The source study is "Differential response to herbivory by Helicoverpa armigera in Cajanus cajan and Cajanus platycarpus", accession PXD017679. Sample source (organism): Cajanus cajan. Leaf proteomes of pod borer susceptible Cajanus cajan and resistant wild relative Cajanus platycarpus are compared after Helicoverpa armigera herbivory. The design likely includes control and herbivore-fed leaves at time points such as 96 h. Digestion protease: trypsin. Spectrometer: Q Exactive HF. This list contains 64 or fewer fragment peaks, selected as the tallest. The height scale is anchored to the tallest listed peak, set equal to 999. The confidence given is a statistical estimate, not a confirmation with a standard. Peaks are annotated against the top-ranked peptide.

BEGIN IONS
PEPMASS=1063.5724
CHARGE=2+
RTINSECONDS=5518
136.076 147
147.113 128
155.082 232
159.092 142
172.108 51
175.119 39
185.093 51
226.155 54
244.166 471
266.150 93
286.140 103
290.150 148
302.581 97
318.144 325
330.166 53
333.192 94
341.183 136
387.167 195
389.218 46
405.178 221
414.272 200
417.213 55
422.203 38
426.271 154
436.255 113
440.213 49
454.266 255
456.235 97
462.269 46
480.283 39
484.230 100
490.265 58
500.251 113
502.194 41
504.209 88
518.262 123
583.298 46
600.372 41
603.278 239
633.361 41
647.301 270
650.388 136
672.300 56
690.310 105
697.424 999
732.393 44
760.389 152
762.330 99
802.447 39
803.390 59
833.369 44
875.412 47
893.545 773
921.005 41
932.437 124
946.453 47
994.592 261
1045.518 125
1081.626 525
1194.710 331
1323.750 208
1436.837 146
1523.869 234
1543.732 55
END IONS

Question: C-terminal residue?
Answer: Residue: lysine (K).

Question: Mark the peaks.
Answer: y1 +K at 147.113, y2 +P at 244.166, y4 +GL at 414.272, y6 +SV at 600.372, y7 +P at 697.424, y9 +PV at 893.545, y10 +T at 994.592, y11 +S at 1081.626, y12 +L at 1194.710, y13 +E at 1323.750, y14 +L at 1436.837, y15 +S at 1523.869, y18++ +PGY at 921.005, b3 +VAD at 286.140, b5 +PG at 440.213, b6 +Y at 603.278, b7 +S at 690.310, b8 +L at 803.390, b9 +E at 932.437, b10 +L at 1045.518, y2-H2O at 226.155, b5-H2O at 422.203, b7-H2O at 672.300, internal-PG at 155.082, internal-PS at 185.093, internal-PGY at 318.144, internal-SLE at 330.166, internal-PSVG at 341.183, internal-PGYS at 405.178, internal-PSVGL at 454.266, internal-PVPSV at 480.283, internal-PGYSL at 518.262, internal-PGYSLE at 647.301, immonium Y at 136.076

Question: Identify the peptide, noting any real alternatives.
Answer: VADPGYSLELSTPVPSVGLPK 99%

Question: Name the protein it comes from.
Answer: Outer envelope pore protein 37, chloroplastic (KK1_025973, A0A151SBA5), residues 142 to 162.

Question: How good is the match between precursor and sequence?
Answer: Theoretical m/z 1063.5726; mass error -0.2 ppm.

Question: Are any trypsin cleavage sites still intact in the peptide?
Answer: None.

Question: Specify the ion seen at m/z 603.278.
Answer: m/z 603.278: b6, the first 6 residues (VADPGY), charge 1+.